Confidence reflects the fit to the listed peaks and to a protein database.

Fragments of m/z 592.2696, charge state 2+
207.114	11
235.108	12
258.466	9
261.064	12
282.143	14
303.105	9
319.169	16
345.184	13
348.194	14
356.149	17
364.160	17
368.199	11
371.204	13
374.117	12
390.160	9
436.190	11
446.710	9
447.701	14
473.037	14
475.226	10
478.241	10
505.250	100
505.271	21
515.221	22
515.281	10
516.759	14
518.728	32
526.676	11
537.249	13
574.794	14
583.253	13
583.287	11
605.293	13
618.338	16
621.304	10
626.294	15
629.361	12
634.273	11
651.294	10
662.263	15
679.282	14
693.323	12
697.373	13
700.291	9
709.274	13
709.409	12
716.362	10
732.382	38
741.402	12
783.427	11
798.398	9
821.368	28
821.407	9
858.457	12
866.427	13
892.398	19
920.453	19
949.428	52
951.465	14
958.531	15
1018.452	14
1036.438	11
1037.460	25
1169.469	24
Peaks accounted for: 207.114: a2+; 235.108: b2+; 319.169: y3+; 446.710: y7++; 475.226: y8++; 505.250: y4+; 518.728: y9++; 583.253: precursor-H2O++; 618.338: y5+; 651.294: a6+; 662.263: b6-NH3+; 679.282: b6+; 732.382: y6+; 892.398: y7+; 949.428: y8+; 1018.452: y9-H2O+
Best hit: FSGC(cam)NLWSGR
Certainty: confident
Not ruled out: none
Chemical formula: C51H74N16O15S
Matched intensity: 37%
Backbone bonds with an ion: 7 of 9
Protein's organism: Caulobacter vibrioides

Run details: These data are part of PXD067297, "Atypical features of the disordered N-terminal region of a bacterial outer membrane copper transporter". Sample organism: Caulobacter vibrioides NA1000. Recorded for this sample: strain: NA1000; medium: PYE. The protease here was trypsin. The spectra were recorded on timsTOF Pro.